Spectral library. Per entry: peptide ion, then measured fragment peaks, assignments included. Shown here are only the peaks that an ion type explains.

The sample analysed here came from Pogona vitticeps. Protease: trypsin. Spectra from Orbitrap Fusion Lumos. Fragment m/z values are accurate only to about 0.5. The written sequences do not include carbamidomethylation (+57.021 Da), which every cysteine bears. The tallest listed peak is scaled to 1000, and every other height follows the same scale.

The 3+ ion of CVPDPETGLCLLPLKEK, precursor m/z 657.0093
Masse 614.73 Int. 407 y5
Masse 615.72 Int. 102 y5 isotope
Masse 710.58 Int. 118 y6-NH3
Masse 727.71 Int. 185 y6
Masse 740.72 Int. 193 y13-H2O^2
Masse 840.74 Int. 181 y7
Masse 846.57 Int. 206 y15-H2O^2
Masse 855.55 Int. 478 y15^2
Masse 856.49 Int. 1000 b8
Masse 1000.67 Int. 294 y8
Masse 1170.73 Int. 256 y10
Masse 1271.77 Int. 245 y11
Masse 1497.83 Int. 172 y13
How sure: confident

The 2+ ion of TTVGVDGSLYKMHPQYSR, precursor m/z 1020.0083
Masse 573.34 Int. 115 b6
Masse 650.37 Int. 717 y5
Masse 734.10 Int. 532 y12^2
Masse 787.38 Int. 481 y6
Masse 830.60 Int. 94 b9
Masse 869.66 Int. 332 y15^2
Masse 918.60 Int. 746 y7
Masse 1011.23 Int. 1000 precursor-H2O^2
Masse 1046.60 Int. 367 y8
Masse 1209.61 Int. 463 y9
Masse 1234.72 Int. 117 b12-H2O
Masse 1252.66 Int. 320 b12
Masse 1322.67 Int. 203 y10
Masse 1361.70 Int. 120 a13
Masse 1389.68 Int. 614 b13
Masse 1409.82 Int. 156 y11
Masse 1466.75 Int. 490 y12
Masse 1581.77 Int. 581 y13
Masse 1737.83 Int. 205 y15
How sure: confident

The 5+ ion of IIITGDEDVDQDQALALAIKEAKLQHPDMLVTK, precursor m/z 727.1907
Masse 199.18 Int. 483 a2
Masse 227.20 Int. 464 b2
Masse 248.17 Int. 126 y2
Masse 340.28 Int. 151 b3
Masse 441.30 Int. 145 b4
Masse 591.27 Int. 172 y5
Masse 608.25 Int. 147 y16^3
Masse 613.43 Int. 276 b6
Masse 707.30 Int. 375 y19^3
Masse 742.44 Int. 160 b7
Masse 755.67 Int. 199 y13^2
Masse 803.50 Int. 437 y7
Masse 811.94 Int. 833 y22^3
Masse 819.68 Int. 442 y14^2
Masse 849.62 Int. 257 b16^2
Masse 854.82 Int. 424 y23^3
Masse 857.44 Int. 617 b8
Masse 876.02 Int. 279 y15^2
Masse 892.99 Int. 1000 y24^3
Masse 911.76 Int. 460 y16^2
Masse 926.19 Int. 313 y25^3
Masse 940.52 Int. 234 y8
Masse 956.54 Int. 182 b9
Masse 964.52 Int. 317 y26^3
Masse 968.30 Int. 485 y17^2
Masse 1003.82 Int. 818 y18^2
Masse 1007.56 Int. 131 y27^3
Masse 1060.33 Int. 634 y19^2
Masse 1064.94 Int. 275 y29^3
Masse 1068.57 Int. 130 y9
Masse 1181.65 Int. 137 y10
Masse 1217.34 Int. 389 y22^2
Masse 1338.92 Int. 236 y24^2
How sure: confident

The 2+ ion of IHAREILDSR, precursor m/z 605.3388
Masse 175.22 Int. 20 y1
Masse 223.20 Int. 37 a2
Masse 251.18 Int. 36 b2
Masse 262.16 Int. 490 y2
Masse 596.67 Int. 124 precursor-H2O^2
Masse 816.44 Int. 20 b7-NH3
Masse 833.57 Int. 32 b7
Masse 931.54 Int. 29 b8-NH3
Masse 942.51 Int. 59 y8-NH3
Masse 948.57 Int. 1000 b8
Masse 1035.58 Int. 25 b9
How sure: confident